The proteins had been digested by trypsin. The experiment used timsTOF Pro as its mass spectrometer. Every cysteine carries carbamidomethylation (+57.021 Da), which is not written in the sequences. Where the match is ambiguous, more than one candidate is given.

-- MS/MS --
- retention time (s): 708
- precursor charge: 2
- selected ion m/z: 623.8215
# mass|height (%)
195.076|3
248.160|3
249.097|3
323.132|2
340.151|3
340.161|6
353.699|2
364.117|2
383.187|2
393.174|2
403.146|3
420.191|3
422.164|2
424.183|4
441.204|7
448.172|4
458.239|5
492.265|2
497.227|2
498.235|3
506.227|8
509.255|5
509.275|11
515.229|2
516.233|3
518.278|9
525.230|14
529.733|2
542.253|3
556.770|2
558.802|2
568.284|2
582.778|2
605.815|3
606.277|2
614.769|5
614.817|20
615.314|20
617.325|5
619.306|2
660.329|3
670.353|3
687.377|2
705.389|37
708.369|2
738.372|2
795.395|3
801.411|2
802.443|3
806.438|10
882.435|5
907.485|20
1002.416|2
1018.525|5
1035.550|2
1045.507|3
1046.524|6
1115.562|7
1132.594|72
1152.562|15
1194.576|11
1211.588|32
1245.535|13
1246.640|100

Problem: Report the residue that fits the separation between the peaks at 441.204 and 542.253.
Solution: Gap 101.049: threonine (T), residue mass 101.048.

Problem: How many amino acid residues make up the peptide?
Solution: Its length is 11 residues.

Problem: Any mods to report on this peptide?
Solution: No, none to report.

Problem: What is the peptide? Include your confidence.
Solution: NPQTTPVNFTK
Reliability: 0.99

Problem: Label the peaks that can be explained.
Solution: y2 248.160 | y4 509.275 | y6 705.389 | y7 806.438 | y8 907.485 | y9 1035.550 | y9²⁺ 518.278 | y10 1132.594 | b3 340.161 | b4 441.204 | b5 542.253 | b7 738.372 | y6-H2O 687.377 | y9-NH3 1018.525 | y10-NH3 1115.562 | b2-NH3 195.076 | b3-NH3 323.132 | b4-NH3 424.183 | b5-NH3 525.230 | precursor-H2O²⁺ 614.817 | precursor-NH3²⁺ 615.314 | precursor 1246.640 | internal PVNF 458.239

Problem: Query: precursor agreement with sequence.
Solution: The calculated m/z equals 623.8250; accordingly, the error equals -5.5 ppm.

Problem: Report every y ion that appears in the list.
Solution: y2, y4, y6, y7, y8, y9 and y10.

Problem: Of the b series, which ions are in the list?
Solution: b3, b4, b5 and b7.